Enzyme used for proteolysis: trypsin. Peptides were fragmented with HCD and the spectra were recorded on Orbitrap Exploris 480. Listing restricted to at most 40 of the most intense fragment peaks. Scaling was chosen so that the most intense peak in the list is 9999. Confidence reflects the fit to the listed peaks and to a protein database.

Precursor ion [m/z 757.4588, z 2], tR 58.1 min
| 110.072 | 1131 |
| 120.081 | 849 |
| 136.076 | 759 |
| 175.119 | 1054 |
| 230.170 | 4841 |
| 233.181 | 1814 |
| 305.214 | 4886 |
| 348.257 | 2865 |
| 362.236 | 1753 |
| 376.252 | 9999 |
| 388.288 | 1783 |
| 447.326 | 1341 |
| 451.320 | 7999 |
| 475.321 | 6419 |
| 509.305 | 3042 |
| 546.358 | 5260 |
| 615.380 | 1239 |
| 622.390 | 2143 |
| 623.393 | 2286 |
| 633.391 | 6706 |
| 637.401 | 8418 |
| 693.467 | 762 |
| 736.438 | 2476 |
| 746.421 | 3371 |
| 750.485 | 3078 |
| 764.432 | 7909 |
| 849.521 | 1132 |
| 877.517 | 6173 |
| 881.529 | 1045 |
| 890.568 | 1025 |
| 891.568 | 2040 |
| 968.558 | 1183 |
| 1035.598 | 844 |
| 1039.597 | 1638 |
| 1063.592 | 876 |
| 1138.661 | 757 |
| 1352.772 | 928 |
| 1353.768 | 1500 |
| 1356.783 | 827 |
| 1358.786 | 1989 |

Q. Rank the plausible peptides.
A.
1. [+304.2071]-AVASMIWK[+304.2071] | secure, 99%

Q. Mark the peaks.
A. 305.214: tag ion, 348.257: a1, 376.252: b1, 447.326: a2, 451.320: y1, 475.321: b2, 546.358: b3, 615.380: b4-H2O, 633.391: b4, 637.401: y2, 736.438: a5, 746.421: b5-H2O, 750.485: y3, 764.432: b5, 849.521: a6, 877.517: b6, 881.529: y4, 968.558: y5, 1035.598: a7, 1039.597: y6, 1063.592: b7, 1138.661: y7

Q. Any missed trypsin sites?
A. No missed cleavages.

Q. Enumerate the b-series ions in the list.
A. b1, b2, b3, b4, b5, b6 and b7.